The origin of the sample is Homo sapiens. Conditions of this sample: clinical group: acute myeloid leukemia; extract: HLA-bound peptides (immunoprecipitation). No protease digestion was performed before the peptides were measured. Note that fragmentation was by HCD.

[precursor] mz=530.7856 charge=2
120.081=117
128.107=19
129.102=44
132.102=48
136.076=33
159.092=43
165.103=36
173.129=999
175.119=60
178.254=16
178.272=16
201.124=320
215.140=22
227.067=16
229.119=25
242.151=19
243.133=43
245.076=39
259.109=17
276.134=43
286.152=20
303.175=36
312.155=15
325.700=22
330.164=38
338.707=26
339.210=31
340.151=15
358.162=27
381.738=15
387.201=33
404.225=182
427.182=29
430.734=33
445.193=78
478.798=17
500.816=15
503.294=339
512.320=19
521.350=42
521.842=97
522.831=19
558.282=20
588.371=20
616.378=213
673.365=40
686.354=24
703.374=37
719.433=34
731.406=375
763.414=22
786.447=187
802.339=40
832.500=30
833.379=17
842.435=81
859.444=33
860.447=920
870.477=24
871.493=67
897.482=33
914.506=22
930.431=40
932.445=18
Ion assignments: 175.119 is y1; 303.175 is y2; 404.225 is y3; 503.294 is y4; 616.378 is y5; 731.406 is y6; 860.447 is y7; 201.124 is b2; 330.164 is b3; 445.193 is b4; 558.282 is b5; 286.152 is y2-NH3; 387.201 is y3-NH3; 842.435 is y7-H2O; 312.155 is b3-H2O; 427.182 is b4-H2O; 173.129 is a2; 215.140 is int. IE-CO; 227.067 is int. ED-H2O; 229.119 is int. DI; 243.133 is int. IE; 245.076 is int. ED; 340.151 is int. IED-H2O; 358.162 is int. IED
Top hit: SIEDIVTQR [very strong, 99%]
Modified residues: none
Elemental formula: C44H77N13O17
Error: +0.6 ppm
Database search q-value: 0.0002
Taxon: Homo sapiens
Precursor neutral mass: 1059.557 Da
Stretches of unproven order: S1-I2